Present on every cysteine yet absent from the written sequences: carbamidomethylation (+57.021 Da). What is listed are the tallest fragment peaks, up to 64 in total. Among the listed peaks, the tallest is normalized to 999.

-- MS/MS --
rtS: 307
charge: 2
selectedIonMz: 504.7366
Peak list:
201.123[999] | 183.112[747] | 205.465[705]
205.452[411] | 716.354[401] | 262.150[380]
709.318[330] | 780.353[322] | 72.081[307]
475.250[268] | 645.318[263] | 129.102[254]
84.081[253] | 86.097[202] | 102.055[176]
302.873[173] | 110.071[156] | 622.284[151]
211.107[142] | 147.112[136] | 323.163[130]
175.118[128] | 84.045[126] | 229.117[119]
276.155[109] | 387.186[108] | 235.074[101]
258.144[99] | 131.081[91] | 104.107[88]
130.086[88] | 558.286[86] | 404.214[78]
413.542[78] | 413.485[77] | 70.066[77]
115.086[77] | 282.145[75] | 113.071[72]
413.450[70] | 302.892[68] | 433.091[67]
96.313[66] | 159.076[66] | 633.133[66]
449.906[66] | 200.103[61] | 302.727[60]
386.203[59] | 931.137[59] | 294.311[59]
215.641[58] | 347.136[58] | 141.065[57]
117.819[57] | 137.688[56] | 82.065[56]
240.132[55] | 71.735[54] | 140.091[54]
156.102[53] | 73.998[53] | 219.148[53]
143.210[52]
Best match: EVASM(ox)AQEK 0.99
Modifications: oxidation on M5
Mass error: -0.7 ppm
Intensity explained: 50%
Bonds covered: 7 of 8
Identified fragments: 72.08 -> immonium V; 84.05 -> immonium E-H2O; 84.08 -> immonium K-NH3; 102.06 -> a1; 129.10 -> y1-H2O; 130.09 -> y1-NH3; 147.11 -> y1; 201.12 -> a2; 211.11 -> b2-H2O; 229.12 -> b2; 258.14 -> y2-H2O; 276.16 -> y2; 282.15 -> b3-H2O; 347.14 -> internal-M(ox)AQ; 386.20 -> y3-H2O; 387.19 -> b4; 404.21 -> y3; 475.25 -> y4; 558.29 -> y5-CH4SO; 622.28 -> y5; 645.32 -> y6-CH4SO; 709.32 -> y6; 716.35 -> y7-CH4SO; 780.35 -> y7

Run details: Taxon: Mus musculus. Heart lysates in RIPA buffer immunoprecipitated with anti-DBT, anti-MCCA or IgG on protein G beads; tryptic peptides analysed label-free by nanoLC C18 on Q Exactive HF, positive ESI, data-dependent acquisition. Sample conditions: treatment: anti-MCCA antibody pull-down. Cleaved with trypsin. Peptide fragmentation: HCD.